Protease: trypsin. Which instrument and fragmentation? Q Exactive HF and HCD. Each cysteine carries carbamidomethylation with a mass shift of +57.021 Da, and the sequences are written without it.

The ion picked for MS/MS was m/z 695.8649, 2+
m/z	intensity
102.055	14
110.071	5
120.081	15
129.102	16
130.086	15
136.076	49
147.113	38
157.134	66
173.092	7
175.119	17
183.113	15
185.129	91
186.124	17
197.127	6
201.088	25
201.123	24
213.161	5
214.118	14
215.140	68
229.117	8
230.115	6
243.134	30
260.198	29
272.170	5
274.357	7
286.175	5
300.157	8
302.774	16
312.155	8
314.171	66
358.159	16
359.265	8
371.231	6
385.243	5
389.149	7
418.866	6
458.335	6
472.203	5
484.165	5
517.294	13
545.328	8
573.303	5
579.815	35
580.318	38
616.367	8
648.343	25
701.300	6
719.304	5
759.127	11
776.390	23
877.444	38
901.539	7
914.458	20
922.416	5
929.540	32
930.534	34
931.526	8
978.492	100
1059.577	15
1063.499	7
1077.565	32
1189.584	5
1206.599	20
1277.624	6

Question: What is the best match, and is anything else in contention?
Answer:
1. LAEVTTQMQEIK | 0.99

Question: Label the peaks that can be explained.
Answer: 147.113 y1; 260.198 y2; 517.294 y4; 648.343 y5; 776.390 y6; 877.444 y7; 978.492 y8; 1077.565 y9; 1206.599 y10; 1277.624 y11; 185.129 b2; 314.171 b3; 129.102 y1-H2O; 130.086 y1-NH3; 371.231 y3-H2O; 1189.584 y10-NH3; 157.134 a2; 286.175 a3; 173.092 internal AE-CO; 183.113 internal VT-H2O; 201.088 internal AE; 201.123 internal VT; 215.140 internal EI-CO; 229.117 internal EV; 230.115 internal TQ; 243.134 internal EI; 300.157 internal AEV; 389.149 internal MQE; 102.055 Imm-E

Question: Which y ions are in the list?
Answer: y1, y2, y4, y5, y6, y7, y8, y9, y10 and y11.